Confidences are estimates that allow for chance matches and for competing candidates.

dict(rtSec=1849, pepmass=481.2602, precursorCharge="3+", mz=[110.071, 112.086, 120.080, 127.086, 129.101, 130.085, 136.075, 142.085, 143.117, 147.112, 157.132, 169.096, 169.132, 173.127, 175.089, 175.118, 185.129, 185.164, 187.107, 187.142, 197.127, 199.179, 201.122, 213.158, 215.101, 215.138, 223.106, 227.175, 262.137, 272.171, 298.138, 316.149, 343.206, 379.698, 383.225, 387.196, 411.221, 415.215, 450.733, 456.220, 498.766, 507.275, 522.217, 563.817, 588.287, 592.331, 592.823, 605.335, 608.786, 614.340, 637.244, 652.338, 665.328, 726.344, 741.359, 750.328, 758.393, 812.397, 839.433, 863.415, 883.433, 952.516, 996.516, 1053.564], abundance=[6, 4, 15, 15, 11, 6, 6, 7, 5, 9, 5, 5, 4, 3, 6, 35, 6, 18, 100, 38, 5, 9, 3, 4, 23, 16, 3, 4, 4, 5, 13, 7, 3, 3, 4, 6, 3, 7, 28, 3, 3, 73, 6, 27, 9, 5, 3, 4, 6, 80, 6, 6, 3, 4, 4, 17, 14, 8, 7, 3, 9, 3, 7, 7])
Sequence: DVTILAATNRPDR, 0.99
Modified residues: none
Elemental formula: C60H104N20O21
Mass error: -6.7 ppm
Share of listed intensity explained: 71%
Backbone bonds with an ion: 8 of 12
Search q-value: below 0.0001
Species: Homo sapiens
Measured neutral mass: 1440.759 Da
Order not shown by the fragments: D1-V2, T8-R10, P11-D12
Ion assignments: 112.09: immonium R-NH3, 157.13: LA-CO internal, 173.13: VT-CO internal, 175.12: y1, 185.13: LA internal, 187.11: a2, 187.14: TI-CO internal, 197.13: TI-H2O internal, 199.18: IL-CO internal, 201.12: VT internal, 215.10: b2, 215.14: TI internal, 227.18: IL internal, 298.14: b3-H2O, 316.15: b3, 379.70: y6^2+, 387.20: y3, 411.22: b4-H2O, 415.22: y7^2+, 450.73: y8^2+, 498.77: y9-NH3^2+, 507.28: y9^2+, 563.82: y10^2+, 605.34: y11-H2O^2+, 614.34: y11^2+, 741.36: y6-NH3, 758.39: y6, 812.40: y7-NH3, 883.43: y8-NH3, 996.52: y9-NH3

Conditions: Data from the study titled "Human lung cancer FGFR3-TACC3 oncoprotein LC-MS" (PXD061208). The origin of the sample is Homo sapiens. The study looks for interaction partners that may mediate oncogenesis driven by the FGFR3-TACC3 fusion in lung cancer. FLAG immunoprecipitates from A549 cells expressing FGFR3 or one of two FGFR3-TACC3 fusion variants (FTS, FTL) were analysed by label-free quantitative proteomics. The protease used was trypsin. Setup: Orbitrap Exploris 480, HCD.